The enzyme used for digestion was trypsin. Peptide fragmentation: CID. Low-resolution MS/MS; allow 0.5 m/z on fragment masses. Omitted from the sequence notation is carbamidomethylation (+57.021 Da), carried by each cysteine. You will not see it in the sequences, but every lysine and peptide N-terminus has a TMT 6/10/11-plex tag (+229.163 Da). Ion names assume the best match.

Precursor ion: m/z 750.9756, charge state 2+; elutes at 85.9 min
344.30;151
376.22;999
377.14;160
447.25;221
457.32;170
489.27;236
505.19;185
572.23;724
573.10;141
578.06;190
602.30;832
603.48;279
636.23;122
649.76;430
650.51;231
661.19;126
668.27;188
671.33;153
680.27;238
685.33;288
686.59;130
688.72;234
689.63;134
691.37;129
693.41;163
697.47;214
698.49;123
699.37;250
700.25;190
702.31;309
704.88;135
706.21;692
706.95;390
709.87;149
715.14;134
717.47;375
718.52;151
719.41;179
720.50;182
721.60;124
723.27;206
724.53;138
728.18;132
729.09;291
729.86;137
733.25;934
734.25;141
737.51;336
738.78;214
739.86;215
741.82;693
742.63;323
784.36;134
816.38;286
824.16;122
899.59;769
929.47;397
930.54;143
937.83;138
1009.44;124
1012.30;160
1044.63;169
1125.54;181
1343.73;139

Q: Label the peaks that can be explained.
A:
y1 +K 376.22
y2 +L 489.27
y3 +L 602.30
y4 +D 717.47
y5 +V 816.38
y6 +I 929.47
y7 +D 1044.63
b1 +N 344.30
b2 +L 457.32
b3 +D 572.23
b4 +I 685.33
b5 +V 784.36
b6 +D 899.59
b8 +LL 1125.54
y4-H2O 699.37
b4-NH3 668.27
precursor-H2O 2+ 741.82
y1 iso1 377.14
b3 iso1 573.10
y3 iso1 603.48
y4 iso1 718.52
y6 iso1 930.54

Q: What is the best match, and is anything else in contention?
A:
#1 NLDIVDLLK: secure, 99%

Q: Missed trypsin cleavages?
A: None.

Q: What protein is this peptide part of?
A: Rho-related BTB domain-containing protein 3 (RHOBTB3, O94955), residues 530 to 538.

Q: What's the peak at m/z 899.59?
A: m/z 899.59, ion b6, the first 6 residues (NLDIVD), charge 1+.